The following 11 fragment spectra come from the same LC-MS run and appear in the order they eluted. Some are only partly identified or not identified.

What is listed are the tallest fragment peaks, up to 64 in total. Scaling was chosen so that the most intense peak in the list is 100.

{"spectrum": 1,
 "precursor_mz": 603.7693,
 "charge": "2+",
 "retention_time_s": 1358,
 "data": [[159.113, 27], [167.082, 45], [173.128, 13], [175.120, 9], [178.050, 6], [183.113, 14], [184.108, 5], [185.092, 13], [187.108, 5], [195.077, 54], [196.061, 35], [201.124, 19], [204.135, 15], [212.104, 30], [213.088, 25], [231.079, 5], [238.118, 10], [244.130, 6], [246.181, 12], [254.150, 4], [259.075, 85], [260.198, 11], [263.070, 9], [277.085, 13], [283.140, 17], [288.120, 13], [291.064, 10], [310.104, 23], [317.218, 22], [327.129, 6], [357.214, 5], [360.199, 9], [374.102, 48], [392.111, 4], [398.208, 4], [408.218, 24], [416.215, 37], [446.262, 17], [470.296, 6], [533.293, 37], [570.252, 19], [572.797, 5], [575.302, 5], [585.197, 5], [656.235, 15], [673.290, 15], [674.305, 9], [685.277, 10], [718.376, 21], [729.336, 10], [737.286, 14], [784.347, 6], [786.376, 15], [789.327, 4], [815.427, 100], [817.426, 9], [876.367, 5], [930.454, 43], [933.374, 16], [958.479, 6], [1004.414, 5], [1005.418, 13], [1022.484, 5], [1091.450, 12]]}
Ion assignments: 204.135 = y2+ +GK | 674.305 = y6+ | 876.367 = y8+ +SD | 933.374 = y9+ +G | 1004.414 = y10+ +A | 1091.450 = y11+ +S | 201.124 = b2+ +LS | 416.215 = b5+ +AGS | 789.327 = b8+ +DEE | 187.108 = y2-NH3+ | 183.113 = b2-H2O+ | 254.150 = b3-H2O+ | 398.208 = b5-H2O+ | 173.128 = a2+ | 1005.418 = y10+ M+1
Shortlist:
#1 LSAGSDEEPDGK via the M+2 peak | very likely, 90%
PTMs: none

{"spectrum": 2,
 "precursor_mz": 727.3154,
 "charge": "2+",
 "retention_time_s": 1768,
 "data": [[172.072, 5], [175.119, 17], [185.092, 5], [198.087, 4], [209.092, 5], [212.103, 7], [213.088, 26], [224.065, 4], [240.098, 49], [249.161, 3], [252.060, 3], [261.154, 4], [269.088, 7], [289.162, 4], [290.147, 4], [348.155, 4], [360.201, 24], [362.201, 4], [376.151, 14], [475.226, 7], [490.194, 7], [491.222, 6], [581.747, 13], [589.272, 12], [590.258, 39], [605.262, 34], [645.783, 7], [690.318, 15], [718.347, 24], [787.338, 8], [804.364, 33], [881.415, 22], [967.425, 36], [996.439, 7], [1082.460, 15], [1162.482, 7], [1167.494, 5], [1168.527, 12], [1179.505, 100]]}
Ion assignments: 175.119 = y1+ +R | 290.147 = y2+ +D | 491.222 = y4+ +NS | 605.262 = y5+ +N | 718.347 = y6+ +I | 881.415 = y7+ +Y | 996.439 = y8+ +D | 1167.494 = y10+ +GN | 172.072 = b2+ +NG | 269.088 = b3-NH3+
Shortlist:
#1 NGNGNDYINNSDR via the M+1 peak | very likely, 85%
PTMs: none | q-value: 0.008

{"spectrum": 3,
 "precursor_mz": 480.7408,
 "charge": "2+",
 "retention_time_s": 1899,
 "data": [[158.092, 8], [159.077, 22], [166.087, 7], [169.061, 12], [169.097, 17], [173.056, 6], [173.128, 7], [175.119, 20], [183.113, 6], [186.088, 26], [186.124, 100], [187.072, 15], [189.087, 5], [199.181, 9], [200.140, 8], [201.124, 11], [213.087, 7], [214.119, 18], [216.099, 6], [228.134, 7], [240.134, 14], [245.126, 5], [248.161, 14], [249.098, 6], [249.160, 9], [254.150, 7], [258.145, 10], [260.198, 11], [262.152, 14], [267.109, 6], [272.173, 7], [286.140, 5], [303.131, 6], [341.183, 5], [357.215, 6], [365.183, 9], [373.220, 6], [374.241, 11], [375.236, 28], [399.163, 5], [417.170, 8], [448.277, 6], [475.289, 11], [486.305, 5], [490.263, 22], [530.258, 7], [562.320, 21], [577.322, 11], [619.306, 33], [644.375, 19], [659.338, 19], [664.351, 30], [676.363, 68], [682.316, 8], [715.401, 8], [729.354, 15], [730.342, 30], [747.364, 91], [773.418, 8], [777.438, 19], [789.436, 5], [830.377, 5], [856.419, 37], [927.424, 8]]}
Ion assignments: 175.119 = y1+ +R | 272.173 = y2+ +P | 373.220 = y3+ +T | 486.305 = y4+ +L | 644.375 = y6+ +GT | 773.418 = y7+ +E | 187.072 = b2+ +DA | 158.092 = y1-NH3+ | 169.061 = b2-H2O+ | 159.077 = a2+
Shortlist:
#1 DAEGTLTPR via the M+1 peak | very likely, 85%
PTMs: none | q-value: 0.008

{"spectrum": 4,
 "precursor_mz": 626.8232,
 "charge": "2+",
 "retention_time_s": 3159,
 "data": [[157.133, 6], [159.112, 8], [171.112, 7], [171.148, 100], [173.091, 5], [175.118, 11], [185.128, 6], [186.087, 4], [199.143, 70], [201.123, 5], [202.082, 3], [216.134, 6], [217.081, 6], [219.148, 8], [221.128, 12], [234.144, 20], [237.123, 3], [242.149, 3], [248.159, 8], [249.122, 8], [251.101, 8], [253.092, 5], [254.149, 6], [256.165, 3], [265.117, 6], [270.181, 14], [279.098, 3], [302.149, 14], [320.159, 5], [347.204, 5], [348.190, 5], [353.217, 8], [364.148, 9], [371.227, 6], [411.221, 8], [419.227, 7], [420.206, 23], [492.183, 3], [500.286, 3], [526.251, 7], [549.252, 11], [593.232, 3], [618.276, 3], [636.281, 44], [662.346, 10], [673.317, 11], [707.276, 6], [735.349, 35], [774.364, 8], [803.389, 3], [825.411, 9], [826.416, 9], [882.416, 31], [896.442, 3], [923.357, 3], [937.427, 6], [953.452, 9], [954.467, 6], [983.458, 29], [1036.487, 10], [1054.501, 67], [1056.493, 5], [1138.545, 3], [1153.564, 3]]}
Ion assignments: 175.118 = y1+ +R | 347.204 = y3+ +TA | 662.346 = y6+ +SLD | 825.411 = y7+ +Y | 896.442 = y8+ +A | 1138.545 = y11+ +GQG | 171.112 = b2+ +IG | 826.416 = y7+ M+1
Shortlist:
#1 IGQGAYSLDTAR via the M+1 peak | very likely, 90%
PTMs: none | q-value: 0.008

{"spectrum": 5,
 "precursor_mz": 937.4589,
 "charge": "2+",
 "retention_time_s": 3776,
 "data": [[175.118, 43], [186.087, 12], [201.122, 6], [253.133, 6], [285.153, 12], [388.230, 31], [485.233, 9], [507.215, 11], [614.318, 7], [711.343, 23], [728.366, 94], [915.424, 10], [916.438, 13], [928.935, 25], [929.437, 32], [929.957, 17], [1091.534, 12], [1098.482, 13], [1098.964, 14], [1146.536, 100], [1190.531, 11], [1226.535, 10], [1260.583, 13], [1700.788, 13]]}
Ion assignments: 175.118 = y1+ +R | 388.230 = y3+ +VN | 614.318 = y5+ +PE | 728.366 = y6+ +N | 186.087 = b2+ +AN | 285.153 = b3+ +V | 507.215 = b5+ +AE[Cation:Na] | 1146.536 = b12+ | 1260.583 = b13+ +N | 711.343 = y6-NH3+ | 928.935 = p-NH3++ | 929.437 = p-NH3++ M+1
Shortlist:
#1 ANVAELAAAPTDNPEVNR with a sodium ion in place of a proton (+21.982 Da) (unlocalised) | toss-up, 40%

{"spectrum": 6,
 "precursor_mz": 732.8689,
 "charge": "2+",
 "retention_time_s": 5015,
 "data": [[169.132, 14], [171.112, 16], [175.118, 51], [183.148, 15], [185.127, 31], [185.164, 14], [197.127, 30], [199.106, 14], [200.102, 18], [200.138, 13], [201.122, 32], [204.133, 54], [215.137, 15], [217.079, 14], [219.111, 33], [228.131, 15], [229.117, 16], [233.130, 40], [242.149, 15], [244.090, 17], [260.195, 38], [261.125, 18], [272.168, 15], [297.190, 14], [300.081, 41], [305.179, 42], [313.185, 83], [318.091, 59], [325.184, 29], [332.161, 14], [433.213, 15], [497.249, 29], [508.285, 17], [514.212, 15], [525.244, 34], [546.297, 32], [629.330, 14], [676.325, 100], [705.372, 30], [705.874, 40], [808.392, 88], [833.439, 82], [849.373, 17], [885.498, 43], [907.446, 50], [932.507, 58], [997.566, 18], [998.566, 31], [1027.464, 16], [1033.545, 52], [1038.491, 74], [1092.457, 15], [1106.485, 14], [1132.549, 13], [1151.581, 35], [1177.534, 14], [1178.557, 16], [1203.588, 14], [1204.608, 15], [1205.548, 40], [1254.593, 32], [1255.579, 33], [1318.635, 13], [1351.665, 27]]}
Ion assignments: 175.118 = y1+ +R | 433.213 = y4+ +SGN | 546.297 = y5+ +L | 833.439 = y8+ +TSV | 932.507 = y9+ +V | 1033.545 = y10+ +T | 318.091 = b3+ +DSD | 300.081 = b3-H2O+ | 514.212 = b5-H2O+
Shortlist:
#1 DSDLTVTSVLSGNR via the M+1 peak | near certain, 99%
PTMs: none | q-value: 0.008

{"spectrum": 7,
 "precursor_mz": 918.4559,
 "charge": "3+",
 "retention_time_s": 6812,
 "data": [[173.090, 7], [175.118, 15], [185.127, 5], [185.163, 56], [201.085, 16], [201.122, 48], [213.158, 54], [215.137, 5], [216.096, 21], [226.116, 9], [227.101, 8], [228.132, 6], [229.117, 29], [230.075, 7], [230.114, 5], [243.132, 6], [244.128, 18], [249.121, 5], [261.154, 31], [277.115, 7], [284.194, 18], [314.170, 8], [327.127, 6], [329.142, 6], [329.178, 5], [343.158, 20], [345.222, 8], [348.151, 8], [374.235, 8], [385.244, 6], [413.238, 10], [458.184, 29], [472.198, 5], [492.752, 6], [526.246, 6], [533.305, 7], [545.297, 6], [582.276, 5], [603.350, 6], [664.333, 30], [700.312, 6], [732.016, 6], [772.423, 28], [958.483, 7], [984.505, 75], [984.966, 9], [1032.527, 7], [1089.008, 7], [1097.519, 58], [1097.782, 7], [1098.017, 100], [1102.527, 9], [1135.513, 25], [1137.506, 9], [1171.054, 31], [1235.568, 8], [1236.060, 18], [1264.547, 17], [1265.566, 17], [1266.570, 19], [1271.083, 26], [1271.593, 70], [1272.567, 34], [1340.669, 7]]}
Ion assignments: 175.118 = y1+ +R | 345.222 = y3+ +LG | 545.297 = y5+ +AE | 772.423 = y7+ +NL | 984.505 = y9+ +PD | 492.752 = y9++ | 1097.519 = y19++ | 1171.054 = y20++ +F | 1235.568 = y21++ +E | 1271.083 = y22++ +A | 213.158 = b2+ +VL | 284.194 = b3+ +A | 413.238 = b4+ +E | 1089.008 = y19-NH3++ | 185.163 = a2+ | 385.244 = a4+ | 314.170 = int(LAE) | 327.127 = int(PDN) | 329.178 = int(LSQ) | 343.158 = int(DNL) | 348.151 = int(AEF) | 1098.017 = y19++ M+1 | 1236.060 = y21++ M+1 | 1271.593 = y22++ M+1
Shortlist:
#1 VLAEFPEYLSQDQQVPDNLAELGR, carrying a sodium ion in place of a proton (+21.982 Da) at an undetermined site | toss-up, 40%

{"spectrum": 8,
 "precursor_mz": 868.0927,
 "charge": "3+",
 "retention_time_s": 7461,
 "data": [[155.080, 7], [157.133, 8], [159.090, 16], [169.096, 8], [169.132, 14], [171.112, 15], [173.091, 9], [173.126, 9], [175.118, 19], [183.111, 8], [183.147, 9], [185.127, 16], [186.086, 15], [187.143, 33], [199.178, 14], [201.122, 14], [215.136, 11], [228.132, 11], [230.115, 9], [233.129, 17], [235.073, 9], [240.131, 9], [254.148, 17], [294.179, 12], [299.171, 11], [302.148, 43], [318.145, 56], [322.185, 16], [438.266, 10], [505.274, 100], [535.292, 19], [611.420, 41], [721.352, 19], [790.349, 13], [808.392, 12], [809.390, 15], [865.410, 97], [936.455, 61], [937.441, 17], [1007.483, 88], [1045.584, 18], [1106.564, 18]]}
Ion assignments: 175.118 = y1+ +R | 322.185 = y2+ +F | 535.292 = y4+ +NV | 721.352 = y6+ +AD | 808.392 = y7+ +S | 865.410 = y8+ +G | 936.455 = y9+ +A | 1007.483 = y10+ +A | 1106.564 = y11+ +V | 173.091 = b2+ +AT | 809.390 = b7+ | 155.080 = b2-H2O+ | 302.148 = b3-H2O+ | 171.112 = int(LG) | 186.086 = int(NA) | 187.143 = int(TL-CO) | 215.136 = int(TL) | 228.132 = int(QV) | 299.171 = int(LGQ)
Shortlist:
#1 ATFFIDNATDTLGQVAAGSADNVFR via the M+1 peak | very likely, 90%
PTMs: none | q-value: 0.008

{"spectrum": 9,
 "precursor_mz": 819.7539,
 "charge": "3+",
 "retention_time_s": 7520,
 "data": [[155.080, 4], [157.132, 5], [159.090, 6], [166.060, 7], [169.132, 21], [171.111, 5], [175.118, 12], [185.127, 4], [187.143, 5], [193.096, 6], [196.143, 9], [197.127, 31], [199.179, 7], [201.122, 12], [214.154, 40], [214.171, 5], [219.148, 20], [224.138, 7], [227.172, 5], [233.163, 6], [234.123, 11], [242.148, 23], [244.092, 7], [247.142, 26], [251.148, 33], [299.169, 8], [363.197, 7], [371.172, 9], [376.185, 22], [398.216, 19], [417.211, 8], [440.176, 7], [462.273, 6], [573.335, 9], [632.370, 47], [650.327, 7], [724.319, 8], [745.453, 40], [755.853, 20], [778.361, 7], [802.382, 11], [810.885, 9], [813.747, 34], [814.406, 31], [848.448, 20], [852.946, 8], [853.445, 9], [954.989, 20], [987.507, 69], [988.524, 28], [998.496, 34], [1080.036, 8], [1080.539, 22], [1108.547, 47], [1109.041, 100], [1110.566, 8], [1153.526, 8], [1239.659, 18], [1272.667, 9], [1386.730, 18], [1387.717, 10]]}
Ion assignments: 175.118 = y1+ +R | 363.197 = y3+ +TS | 632.370 = y6+ +GIV | 745.453 = y7+ +I | 852.946 = y16++ | 954.989 = y18++ +GF | 998.496 = y19++ +S | 1080.036 = y20++ +Y | 1108.547 = y21++ +G | 242.148 = b2+ +QL | 299.169 = b3+ +G | 224.138 = b2-H2O+ | 214.154 = a2+ | 813.747 = p-H2O+++ | 853.445 = y16++ M+1 | 1109.041 = y21++ M+1
Shortlist:
#1 QLGYSGFPVVDGENNLIGIVTSR and a sodium ion in place of a proton (+21.982 Da), position not fixed by the fragments | very likely, 90%

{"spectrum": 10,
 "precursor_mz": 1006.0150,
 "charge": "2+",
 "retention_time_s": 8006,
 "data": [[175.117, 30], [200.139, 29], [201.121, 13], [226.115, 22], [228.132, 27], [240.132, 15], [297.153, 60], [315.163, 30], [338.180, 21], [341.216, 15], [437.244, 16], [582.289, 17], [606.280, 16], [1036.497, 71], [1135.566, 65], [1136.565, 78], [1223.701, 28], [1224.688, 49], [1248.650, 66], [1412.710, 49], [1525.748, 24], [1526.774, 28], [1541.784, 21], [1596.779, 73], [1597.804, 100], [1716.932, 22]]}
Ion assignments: 175.117 = y1+ +R | 338.180 = y2+ +Y | 437.244 = y3+ +V | 1036.497 = y8+ | 1135.566 = y9+ +V | 1248.650 = y10+ +I | 1525.748 = y12+ +NY | 1596.779 = y13+ +A | 315.163 = b4+ | 226.115 = b3-H2O+ | 297.153 = b4-H2O+ | 582.289 = b7-NH3+ | 200.139 = int(VQ-CO) | 228.132 = int(VQ) | 1136.565 = y9+ M+1
Shortlist:
#1 GVSAVANYIVNEVQEVYR via the M+1 peak | near certain, 99%
PTMs: none | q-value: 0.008

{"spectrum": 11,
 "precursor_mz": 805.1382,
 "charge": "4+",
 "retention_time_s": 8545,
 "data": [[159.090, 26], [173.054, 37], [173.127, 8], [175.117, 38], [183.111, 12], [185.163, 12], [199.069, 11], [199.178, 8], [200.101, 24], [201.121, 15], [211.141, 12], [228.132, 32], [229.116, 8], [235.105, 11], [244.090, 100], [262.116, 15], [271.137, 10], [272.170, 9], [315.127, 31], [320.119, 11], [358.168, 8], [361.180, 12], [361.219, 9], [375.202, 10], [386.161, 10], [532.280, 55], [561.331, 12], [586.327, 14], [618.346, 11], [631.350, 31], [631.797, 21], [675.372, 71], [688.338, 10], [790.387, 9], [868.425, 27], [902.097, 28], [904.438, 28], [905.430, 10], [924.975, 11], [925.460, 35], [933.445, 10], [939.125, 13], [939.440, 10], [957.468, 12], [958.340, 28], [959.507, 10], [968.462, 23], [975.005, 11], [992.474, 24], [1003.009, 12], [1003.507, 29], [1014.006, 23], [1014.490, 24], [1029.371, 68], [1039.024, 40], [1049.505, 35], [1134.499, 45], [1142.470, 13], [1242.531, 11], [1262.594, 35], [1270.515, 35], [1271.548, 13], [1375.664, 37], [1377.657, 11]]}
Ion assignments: 175.117 = y1+ +R | 361.219 = y3+ +SV | 561.331 = y5+ +SL | 618.346 = y6+ +G | 675.372 = y7+ +G | 790.387 = y8+ +D | 904.438 = y9+ +N | 1134.499 = y11+ +DD | 1262.594 = y12+ +K | 631.797 = y12++ | 1375.664 = y13+ +L | 688.338 = y13++ | 868.425 = y16++ +NFV | 924.975 = y17++ +L | 1003.009 = y19++ +GV | 902.097 = y26+++ | 968.462 = y28+++ +AQ | 173.054 = b2+ +DG | 244.090 = b3+ +A | 315.127 = b4+ +A | 386.161 = b5+ +A | 958.340 = b10+ | 1029.371 = b11+ +A | 1142.470 = b12+ +I | 1270.515 = b14+ +AG | 358.168 = a5+ | 1242.531 = a14+ | 173.127 = int(SL-CO) | 183.111 = int(SL-H2O) | 200.101 = int(AQ) | 201.121 = int(SL) | 228.132 = int(LN) | 262.116 = int(NF) | 271.137 = int(AAQ) | 361.180 = int(NFV)
Shortlist:
#1 DGAAAQYGSDAIAGVLNFVLKDDNDGGSLSVR and a sodium ion in place of a proton (+21.982 Da), position not fixed by the fragments | very likely, 90%

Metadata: Proteolysis: trypsin. Run on Q Exactive.